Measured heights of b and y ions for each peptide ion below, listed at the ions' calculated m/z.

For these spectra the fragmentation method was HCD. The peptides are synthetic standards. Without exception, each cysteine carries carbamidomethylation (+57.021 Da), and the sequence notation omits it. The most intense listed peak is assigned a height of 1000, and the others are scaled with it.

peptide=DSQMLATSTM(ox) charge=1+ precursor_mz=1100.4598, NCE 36
331.125: 1000 [b3]
462.165: 816 [b4]
267.101: 671 [y2]
166.053: 422 [y1]
575.249: 287 [b5]
354.133: 224 [y3]
455.181: 195 [y4]
646.286: 168 [b6]
526.218: 110 [y5]
203.066: 82 [b2]
747.334: 56 [b7]
639.302: 41 [y6]

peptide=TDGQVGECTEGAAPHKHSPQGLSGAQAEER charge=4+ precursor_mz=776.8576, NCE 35
217.082: 1000 [b2]
914.956: 685 [y17^2+]
402.162: 678 [b4]
847.390: 657 [y8]
868.733: 558 [y25^3+]
1014.504: 402 [y20^2+]
760.358: 383 [y7]
621.807: 344 [y12^2+]
1242.607: 335 [y12]
304.162: 334 [y2]
1017.496: 324 [y10]
501.230: 242 [b5]
901.756: 236 [y26^3+]
274.103: 226 [b3]
806.712: 209 [y23^3+]
950.475: 201 [y18^2+]
1129.549: 198 [y22^2+]
504.241: 195 [y4]
175.119: 183 [y1]
632.300: 172 [y5]
1079.025: 154 [y21^2+]
1329.639: 152 [y13]
797.900: 146 [y15^2+]
1466.698: 130 [y14]
866.430: 126 [y16^2+]
703.337: 120 [y6]
733.853: 101 [y14^2+]
960.474: 87 [y9]
985.993: 86 [y19^2+]
433.204: 85 [y3]
801.365: 82 [b24^3+]
610.306: 73 [y17^3+]
665.323: 67 [y13^2+]
1302.596: 61 [y25^2+]
1209.564: 61 [y23^2+]
753.368: 53 [y22^3+]
1145.555: 53 [y11]
676.672: 45 [y20^3+]
963.450: 43 [y28^3+]
1201.543: 40 [b24^2+]
719.686: 27 [y21^3+]
1594.793: 25 [y15]
944.442: 24 [y27^3+]
424.199: 23 [y8^2+]
1352.131: 22 [y26^2+]
558.252: 18 [b6]
633.986: 18 [y18^3+]
352.172: 17 [y6^2+]
316.654: 15 [y5^2+]

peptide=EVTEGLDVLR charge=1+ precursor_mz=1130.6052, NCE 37
387.271: 1000 [y3]
175.119: 924 [y1]
672.404: 388 [y6]
516.230: 339 [b5]
229.118: 203 [b2]
288.203: 172 [y2]
330.166: 120 [b3]
744.341: 109 [b7]
1001.563: 108 [y9]
502.298: 69 [y4]
902.494: 57 [y8]
801.446: 51 [y7]
843.409: 51 [b8]

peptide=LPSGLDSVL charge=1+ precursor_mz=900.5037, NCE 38
355.198: 1000 [b4]
211.144: 295 [b2]
583.309: 188 [b6]
298.176: 149 [b3]
468.282: 98 [b5]
670.341: 74 [b7]
787.420: 69 [y8]
769.409: 56 [b8]
132.102: 27 [y1]
231.170: 27 [y2]

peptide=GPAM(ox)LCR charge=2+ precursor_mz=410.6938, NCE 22
666.306: 1000 [y5]
382.183: 940 [y6^2+]
595.269: 551 [y4]
448.234: 545 [y3]
155.081: 441 [b2]
175.119: 320 [y1]
335.150: 144 [y2]
226.119: 133 [b3]
373.154: 96 [b4]